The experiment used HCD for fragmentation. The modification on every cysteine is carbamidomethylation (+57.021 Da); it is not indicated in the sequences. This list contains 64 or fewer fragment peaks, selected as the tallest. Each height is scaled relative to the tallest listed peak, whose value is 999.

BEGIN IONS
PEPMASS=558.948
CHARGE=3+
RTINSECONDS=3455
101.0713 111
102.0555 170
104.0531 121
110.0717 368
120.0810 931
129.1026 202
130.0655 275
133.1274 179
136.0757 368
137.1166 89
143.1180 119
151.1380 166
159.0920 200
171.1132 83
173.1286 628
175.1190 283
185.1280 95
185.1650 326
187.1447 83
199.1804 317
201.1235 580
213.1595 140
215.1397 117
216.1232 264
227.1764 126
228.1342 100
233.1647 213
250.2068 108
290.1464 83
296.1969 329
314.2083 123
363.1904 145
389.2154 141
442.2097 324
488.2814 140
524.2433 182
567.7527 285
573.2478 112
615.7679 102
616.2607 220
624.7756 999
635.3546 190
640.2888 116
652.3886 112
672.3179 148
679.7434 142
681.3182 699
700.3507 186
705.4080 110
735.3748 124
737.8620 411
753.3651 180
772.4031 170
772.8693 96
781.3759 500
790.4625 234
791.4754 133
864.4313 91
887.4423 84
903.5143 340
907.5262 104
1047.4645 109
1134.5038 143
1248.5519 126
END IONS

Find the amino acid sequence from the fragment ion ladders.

Neutral precursor mass: 1673.822 Da, from m/z 558.948 at charge 3+.

The y-ion series, read from the C-terminus, with a start of 19.018 (water plus a proton):
y1 175.1190: +156.1012 = R
y2 290.1464: +115.0274 = D
y3 389.2154: +99.0690 = V
y4 488.2814: +99.0660 = V
y5 635.3546: +147.0732 = F
y6 772.4031: +137.0485 = H
y7 887.4423: +115.0392 = D
y8 1047.4645: +160.0222 = C(+57.02)
y9 1134.5038: +87.0393 = S
y10 1248.5519: +114.0481 = N
From the end of the y ladder to the whole peptide (MH+): 426.28 = unidentified residues

b ladder as read from the N-terminus, with a proton (1.007) as the base:
b2 201.1235: +200.1162 = a gap consistent with L/I + S, or T + V
b3 314.2083: +113.0848 = L/I

Given the precursor mass, the b ion at 314.2083 and the y ion at 1248.5519 break bonds that are 113.08 apart: L/I

From these steps alone: [gap 200.1162]LLNSCDHFVVDR. L is written for L/I.

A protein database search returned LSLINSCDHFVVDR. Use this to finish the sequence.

200.1162 = LS (calculated 200.116)
The whole peptide comes to 1673.820 Da, against 1673.822 measured.

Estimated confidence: almost certain, 99%
Fragment matches:
| m/z | ion |
|---|---|
| 110.07 | H immonium |
| 120.08 | F immonium |
| 173.13 | a(2) |
| 175.12 | y(1) |
| 199.18 | internal LI-CO |
| 201.12 | b(2) |
| 227.18 | internal LI |
| 228.13 | internal IN |
| 290.15 | y(2) |
| 296.20 | b(3)-H2O |
| 314.21 | b(3) |
| 389.22 | y(3) |
| 488.28 | y(4) |
| 524.24 | y(8)²⁺ |
| 567.75 | y(9)²⁺ |
| 615.77 | y(10)-H2O²⁺ |
| 616.26 | y(10)-NH3²⁺ |
| 624.78 | y(10)²⁺ |
| 635.35 | y(5) |
| 672.32 | y(11)-H2O²⁺ |
| 681.32 | y(11)²⁺ |
| 737.86 | y(12)²⁺ |
| 772.40 | y(6) |
| 772.87 | y(13)-NH3²⁺ |
| 781.38 | y(13)²⁺ |
| 887.44 | y(7) |
| 1047.46 | y(8) |
| 1134.50 | y(9) |
| 1248.55 | y(10) |